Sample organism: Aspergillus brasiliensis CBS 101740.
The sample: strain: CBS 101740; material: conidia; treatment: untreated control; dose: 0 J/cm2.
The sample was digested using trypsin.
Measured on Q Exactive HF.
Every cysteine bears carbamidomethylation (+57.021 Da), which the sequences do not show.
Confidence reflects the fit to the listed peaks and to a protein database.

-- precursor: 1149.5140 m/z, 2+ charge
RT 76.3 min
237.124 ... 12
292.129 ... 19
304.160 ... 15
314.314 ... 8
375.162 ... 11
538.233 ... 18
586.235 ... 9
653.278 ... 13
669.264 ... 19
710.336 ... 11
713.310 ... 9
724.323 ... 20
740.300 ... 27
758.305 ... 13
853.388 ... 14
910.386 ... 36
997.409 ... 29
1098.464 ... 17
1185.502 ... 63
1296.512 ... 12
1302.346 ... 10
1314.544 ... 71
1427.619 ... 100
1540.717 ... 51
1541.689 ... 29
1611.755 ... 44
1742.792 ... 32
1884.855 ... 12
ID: TYAGYMAILESTSGEAGYEER
Match confidence: 0.99
Mods: none
Monoisotopic mass: 2297.0158 Da
Precursor mass error: -1.0 ppm
Protein: Nephrocystin 3-like N-terminal domain-containing protein (ASPBRDRAFT_162737, A0A1L9U5M6)
Location: 1331-1351
Protein's organism: Aspergillus brasiliensis
Precursor neutral mass: 2297.013 Da
Fragment matches:
237.124 ... 12 <a2>
292.129 ... 19 <int. YAG>
304.160 ... 15 <y2>
314.314 ... 8 <?>
375.162 ... 11 <b4-H2O>
538.233 ... 18 <b5-H2O>
586.235 ... 9 <?>
653.278 ... 13 <y5>
669.264 ... 19 <b6-H2O>
710.336 ... 11 <?>
713.310 ... 9 <?>
724.323 ... 20 <y6>
740.300 ... 27 <b7-H2O>
758.305 ... 13 <b7>
853.388 ... 14 <b8-H2O>
910.386 ... 36 <y8>
997.409 ... 29 <y9>
1098.464 ... 17 <y10>
1185.502 ... 63 <y11>
1296.512 ... 12 <y12-H2O>
1302.346 ... 10 <?>
1314.544 ... 71 <y12>
1427.619 ... 100 <y13>
1540.717 ... 51 <y14>
1541.689 ... 29 <?>
1611.755 ... 44 <y15>
1742.792 ... 32 <y16>
1884.855 ... 12 <?>